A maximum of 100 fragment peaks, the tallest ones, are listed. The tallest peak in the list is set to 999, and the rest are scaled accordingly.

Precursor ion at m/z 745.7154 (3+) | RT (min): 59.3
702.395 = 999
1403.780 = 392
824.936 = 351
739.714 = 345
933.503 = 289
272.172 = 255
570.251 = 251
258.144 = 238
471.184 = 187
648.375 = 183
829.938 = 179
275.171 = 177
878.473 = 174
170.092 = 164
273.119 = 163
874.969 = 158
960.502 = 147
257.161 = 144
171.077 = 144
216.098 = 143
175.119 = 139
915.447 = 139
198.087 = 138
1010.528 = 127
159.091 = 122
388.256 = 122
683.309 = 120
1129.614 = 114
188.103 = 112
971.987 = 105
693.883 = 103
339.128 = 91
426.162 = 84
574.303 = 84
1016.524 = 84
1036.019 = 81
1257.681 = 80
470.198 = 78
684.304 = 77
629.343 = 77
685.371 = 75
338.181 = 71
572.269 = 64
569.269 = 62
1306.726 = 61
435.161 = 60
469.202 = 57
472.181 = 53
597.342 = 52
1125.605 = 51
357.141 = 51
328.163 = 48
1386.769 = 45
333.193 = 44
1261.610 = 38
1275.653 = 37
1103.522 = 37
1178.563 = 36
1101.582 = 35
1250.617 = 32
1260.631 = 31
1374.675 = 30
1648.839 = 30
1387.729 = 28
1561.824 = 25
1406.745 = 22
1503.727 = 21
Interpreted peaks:
* 188.103 = a2
* 198.087 = b2-H2O
* 216.098 = b2
* 257.161 = y2-H2O
* 258.144 = y2-NH3
* 273.119 = internal-TGN
* 275.171 = y2
* 328.163 = internal-NVN
* 357.141 = b4-NH3
* 388.256 = y3
* 470.198 = b5-H2O
* 471.184 = b5-NH3
* 569.269 = b6-H2O
* 570.251 = b6-NH3
* 648.375 = y5
* 683.309 = b7-H2O
* 693.883 = y12-NH3++
* 702.395 = y12++
* 739.714 = parent-H2O+++
* 824.936 = y14++
* 915.447 = b17-H2O++
* 971.987 = b18-H2O++
* 1010.528 = y18++
* 1036.019 = b19-H2O++
* 1306.726 = y11
* 1403.780 = y12
Call: QSTGNVNMPGGFQRLPYLQK, 90%
PTMs: none
Molecular formula: C98H155N29O29S
Monoisotopic mass: 2234.1266 Da
Precursor error: -1.0 ppm
Backbone bonds with an ion: 7 of 19
From protein: Methylcytosine dioxygenase TET2 (Tet2, Q4JK59)
Position in protein: 564-583
Protein's organism: Mus musculus

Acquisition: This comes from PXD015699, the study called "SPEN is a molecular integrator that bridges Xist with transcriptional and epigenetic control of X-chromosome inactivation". This one is from Mus musculus. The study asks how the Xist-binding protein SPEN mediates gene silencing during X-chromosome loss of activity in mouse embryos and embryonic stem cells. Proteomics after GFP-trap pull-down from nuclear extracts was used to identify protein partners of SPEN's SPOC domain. Sample conditions: material: nuclear extract; extract: GFP-trap immunoprecipitate. Protease: trypsin. Precursors were fragmented using HCD; instrument: Q Exactive HF-X.